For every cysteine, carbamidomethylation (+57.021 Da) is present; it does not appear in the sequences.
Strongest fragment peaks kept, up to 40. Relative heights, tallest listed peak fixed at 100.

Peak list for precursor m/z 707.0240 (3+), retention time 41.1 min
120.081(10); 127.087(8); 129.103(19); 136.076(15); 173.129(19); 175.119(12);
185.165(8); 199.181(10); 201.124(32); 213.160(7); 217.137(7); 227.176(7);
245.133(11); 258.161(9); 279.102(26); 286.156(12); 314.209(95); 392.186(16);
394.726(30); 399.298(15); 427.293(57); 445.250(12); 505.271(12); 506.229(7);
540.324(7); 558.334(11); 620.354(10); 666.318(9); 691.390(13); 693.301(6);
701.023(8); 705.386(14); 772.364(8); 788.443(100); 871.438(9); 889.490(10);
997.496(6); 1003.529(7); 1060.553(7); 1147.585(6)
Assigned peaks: y7 (788.443); y7^2 (394.726); y6 (691.390); b2 (286.156); y1 (175.119); y8^2 (445.250); Imm-F (120.081); y8 (889.490); y5 (620.354); b12^2 (666.318); a2 (258.161); b7 (871.438); precursor-18^3 (701.023); b6 (772.364); y10 (1060.553); y9 (1003.529); y11 (1147.585)
Ranking: {"VWKENDVTSGNTPANFAIR": "almost certain"}
Mods: none
Theoretical neutral mass: 2118.0494 Da
Precursor mass error: +0.4 ppm
Explained intensity: 40%
Bonds covered: 11 of 18
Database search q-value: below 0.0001
Precursor neutral mass: 2118.050 Da
Stretches of unproven order: V1-W2, K3-D6, N15-I18

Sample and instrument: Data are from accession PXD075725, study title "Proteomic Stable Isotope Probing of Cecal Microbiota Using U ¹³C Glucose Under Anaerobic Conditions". Experimental condition: organism: mouse cecal microbiota; treatment: 100% U-13C glucose labelling; medium: deoxygenated M9 medium with 0.3 g/L sodium thioglycolate; setting: anaerobic incubation. The protease here was trypsin. Instrument used: Orbitrap Fusion Lumos. Fragmentation used: HCD.